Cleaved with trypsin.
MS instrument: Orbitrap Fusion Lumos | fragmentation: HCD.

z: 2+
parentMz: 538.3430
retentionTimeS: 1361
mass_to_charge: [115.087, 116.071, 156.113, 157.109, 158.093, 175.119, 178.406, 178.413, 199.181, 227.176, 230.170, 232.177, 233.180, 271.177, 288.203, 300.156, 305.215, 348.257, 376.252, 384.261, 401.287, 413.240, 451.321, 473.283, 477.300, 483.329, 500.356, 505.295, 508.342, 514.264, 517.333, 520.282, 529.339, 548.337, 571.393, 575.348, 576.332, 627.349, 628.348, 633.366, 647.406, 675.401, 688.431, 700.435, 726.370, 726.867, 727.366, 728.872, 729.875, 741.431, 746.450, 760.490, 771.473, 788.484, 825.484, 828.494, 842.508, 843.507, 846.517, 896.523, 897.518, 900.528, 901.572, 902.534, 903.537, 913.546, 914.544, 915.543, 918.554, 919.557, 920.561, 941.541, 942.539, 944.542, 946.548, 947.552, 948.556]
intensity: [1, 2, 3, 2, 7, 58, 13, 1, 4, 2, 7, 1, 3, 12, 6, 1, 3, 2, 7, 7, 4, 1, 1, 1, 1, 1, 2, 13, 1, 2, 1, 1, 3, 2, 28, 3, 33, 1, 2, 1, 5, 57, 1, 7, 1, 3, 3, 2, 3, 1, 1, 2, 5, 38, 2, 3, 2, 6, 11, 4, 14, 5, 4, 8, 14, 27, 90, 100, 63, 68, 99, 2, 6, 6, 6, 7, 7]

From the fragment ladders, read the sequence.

The precursor at m/z 538.3430, charge 2+, has a neutral mass of 1074.671 Da.

y series, C-terminal end first, starting from the mass of water plus a proton (19.018):
y1 175.119: +156.101 = R
y2 288.203: +113.084 = L/I
y3 401.287: +113.084 = L/I
y4 500.356: +99.069 = V
y5 571.393: +71.037 = A
y6 700.435: +129.042 = E
MH+ exceeds the last y ion by 375.24, corresponding to A with the terminal +304.21

b series read N-terminus first; origin at a proton (1.007):
b1 376.252: +375.245 = A with the terminal +304.21
b2 505.295: +129.043 = E
b3 576.332: +71.037 = A
b4 675.401: +99.069 = V
b5 788.484: +113.083 = L/I
b6 901.572: +113.088 = L/I
Whole peptide (MH+, less water) minus the last b ion: 156.10 = R

matched_peptide = [TMTpro]-AEAVLLR; calculated_mass = 1074.672 Da. Caveat: nothing in these steps tells L from I.

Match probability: 0.99
Labelled peaks:
157.109 → y1-H2O
158.093 → y1-NH3
175.119 → y1
271.177 → y2-NH3
288.203 → y2
300.156 → internal EAV
305.215 → whole tag
348.257 → a1
376.252 → b1
384.261 → y3-NH3
401.287 → y3
413.240 → internal EAVL
477.300 → a2
483.329 → y4-NH3
500.356 → y4
505.295 → b2
529.339 → precursor-H2O++
548.337 → a3
571.393 → y5
576.332 → b3
647.406 → a4
675.401 → b4
700.435 → y6
760.490 → a5
788.484 → b5
901.572 → b6